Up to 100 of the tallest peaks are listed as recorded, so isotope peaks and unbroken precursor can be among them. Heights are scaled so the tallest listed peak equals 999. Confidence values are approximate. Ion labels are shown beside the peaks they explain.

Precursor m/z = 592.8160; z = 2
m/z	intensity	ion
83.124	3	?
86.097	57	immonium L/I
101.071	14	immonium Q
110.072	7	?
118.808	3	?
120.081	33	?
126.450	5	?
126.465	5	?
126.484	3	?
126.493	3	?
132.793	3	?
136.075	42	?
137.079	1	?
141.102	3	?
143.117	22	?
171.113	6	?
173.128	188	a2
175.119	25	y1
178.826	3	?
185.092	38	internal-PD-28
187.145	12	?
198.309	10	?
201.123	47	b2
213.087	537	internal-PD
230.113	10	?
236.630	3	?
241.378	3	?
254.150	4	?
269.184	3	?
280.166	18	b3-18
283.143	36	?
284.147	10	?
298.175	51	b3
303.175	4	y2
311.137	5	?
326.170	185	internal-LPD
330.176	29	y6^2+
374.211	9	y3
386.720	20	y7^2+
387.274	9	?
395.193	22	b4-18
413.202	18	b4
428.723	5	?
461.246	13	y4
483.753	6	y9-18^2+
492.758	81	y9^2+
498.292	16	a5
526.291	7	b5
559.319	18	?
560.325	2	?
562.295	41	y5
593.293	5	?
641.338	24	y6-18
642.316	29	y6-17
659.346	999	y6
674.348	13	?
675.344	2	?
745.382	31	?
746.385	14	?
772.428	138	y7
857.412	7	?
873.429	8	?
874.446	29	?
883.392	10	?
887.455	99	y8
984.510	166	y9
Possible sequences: {"SLPDIPTSAQR": 0.99}
PTMs: none
Calculated monoisotopic mass: 1183.6197 Da
Share of listed intensity explained: 88%
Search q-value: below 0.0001
Protein match: Uncharacterized protein (SMACR_06808, A0A8S8ZMI6)
Location: 932-942
Residues the ladder does not order: S1-L2

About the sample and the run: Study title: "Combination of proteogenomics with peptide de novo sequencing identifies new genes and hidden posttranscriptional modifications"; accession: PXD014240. The biological material was derived from Sordaria macrospora. Conditions of this sample: strain: R19027 (wild type); genotype: wild type; genome: PRJNA391581; material: mycelium; time: 7 days; medium: BMM liquid medium; method: trypsin digestion, pH 8. Proteins were cut into peptides with trypsin.